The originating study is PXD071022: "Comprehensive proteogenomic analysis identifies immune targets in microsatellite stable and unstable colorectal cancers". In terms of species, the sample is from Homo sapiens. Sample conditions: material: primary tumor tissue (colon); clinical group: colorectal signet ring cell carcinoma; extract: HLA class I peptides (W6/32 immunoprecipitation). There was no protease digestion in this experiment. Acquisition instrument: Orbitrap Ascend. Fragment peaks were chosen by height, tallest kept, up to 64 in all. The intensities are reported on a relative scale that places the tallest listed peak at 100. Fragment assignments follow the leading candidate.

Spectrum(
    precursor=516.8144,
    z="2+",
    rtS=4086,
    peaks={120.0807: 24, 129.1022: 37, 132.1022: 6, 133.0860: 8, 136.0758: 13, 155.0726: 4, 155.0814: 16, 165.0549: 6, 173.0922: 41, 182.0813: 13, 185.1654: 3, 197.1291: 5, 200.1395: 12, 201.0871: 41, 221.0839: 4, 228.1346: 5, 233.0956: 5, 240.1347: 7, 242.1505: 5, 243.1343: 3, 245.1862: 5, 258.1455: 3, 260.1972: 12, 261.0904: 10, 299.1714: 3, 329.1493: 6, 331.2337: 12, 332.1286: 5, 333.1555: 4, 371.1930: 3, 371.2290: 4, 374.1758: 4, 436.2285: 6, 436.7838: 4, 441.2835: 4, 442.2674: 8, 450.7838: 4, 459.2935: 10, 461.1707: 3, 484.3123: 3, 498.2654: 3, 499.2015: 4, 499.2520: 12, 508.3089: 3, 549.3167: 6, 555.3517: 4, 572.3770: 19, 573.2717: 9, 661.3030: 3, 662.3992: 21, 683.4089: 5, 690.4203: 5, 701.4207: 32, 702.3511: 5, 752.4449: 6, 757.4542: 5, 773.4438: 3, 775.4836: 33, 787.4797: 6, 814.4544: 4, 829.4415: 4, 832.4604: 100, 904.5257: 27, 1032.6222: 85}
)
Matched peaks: y4 549.3167, y5 662.3992, y6 775.4836, y7 904.5257, b2 258.1455, b3 371.2290, b4 484.3123, b6 787.4797, b7++ 450.7838, y2-H2O 228.1346, b2-H2O 240.1347, b7-NH3++ 442.2674, prec 1032.6222, imm. F 120.0807
Plausible peptides:
1) KELLFRIN, 0.60
2) KEILLGRGF, 0.30
Observed mass: 1031.614 Da
Probably mixed in: AEMELQAKL [z=2] - y1 132.1022, b2 201.0871, y2 260.1972, y3 331.2337, b3 332.1286, y4 459.2935, b4 461.1707, y5 572.3770, y6 701.4207, y7 832.4604